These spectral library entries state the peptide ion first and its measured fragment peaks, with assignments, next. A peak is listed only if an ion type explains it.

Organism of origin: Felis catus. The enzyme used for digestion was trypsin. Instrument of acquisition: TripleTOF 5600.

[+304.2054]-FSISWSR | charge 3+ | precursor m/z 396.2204
158.09 | 25 [y(1)-NH3]
159.09 | 56 [immonium W]
175.12 | 52 [y(1)]
245.12 | 24 [y(2)-NH3]
262.15 | 30 [y(2)]
305.21 | 51 [tag ion]
424.28 | 18 [a(1)]
431.21 | 10 [y(3)-NH3]
448.23 | 19 [y(3)]
452.28 | 58 [b(1)]
518.24 | 8 [y(4)-NH3]
521.29 | 52 [b(2)-H2O]
535.26 | 100 [y(4)]
539.32 | 12 [b(2)]
648.34 | 12 [y(5)]
Confidence in the match: 90%
Also possible: [+304.2054]-FSLSWSR [5%]